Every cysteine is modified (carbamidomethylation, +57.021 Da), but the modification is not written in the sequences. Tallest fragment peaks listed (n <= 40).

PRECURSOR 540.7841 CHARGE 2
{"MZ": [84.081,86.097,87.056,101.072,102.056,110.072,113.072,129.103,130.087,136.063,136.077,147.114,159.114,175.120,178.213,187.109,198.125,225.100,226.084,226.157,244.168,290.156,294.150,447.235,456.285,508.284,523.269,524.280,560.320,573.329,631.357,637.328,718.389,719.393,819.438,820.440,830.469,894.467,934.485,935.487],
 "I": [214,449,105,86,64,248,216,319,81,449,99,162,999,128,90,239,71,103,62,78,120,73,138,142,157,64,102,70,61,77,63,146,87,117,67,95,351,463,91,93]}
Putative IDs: {"SVGSIETIM[Oxidation]K": "high, 99%"}
Modified residues: oxidation on M9 | Monoisotopic mass: 1079.5533 Da | Mass error: +0.4 ppm | Explained intensity: 56%
Annotation:
  147.114 y1
  294.150 y2
  508.284 y4
  637.328 y5
  894.467 y8
  187.109 b2
  129.103 y1-18
  130.087 y1-17
  573.329 y5-64
  819.438 y7-18
  830.469 y8-64
  159.114 a2
  84.081 K-17 immonium
  86.097 L/I immonium
  102.056 E immonium

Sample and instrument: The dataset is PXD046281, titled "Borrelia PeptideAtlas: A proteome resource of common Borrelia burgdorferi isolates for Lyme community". The sample material stems from Borreliella burgdorferi. Sample conditions: run type: fraction series; strain: B31-5A4; extract: total proteome, high pH reversed-phase fractionation; fraction: fraction 2.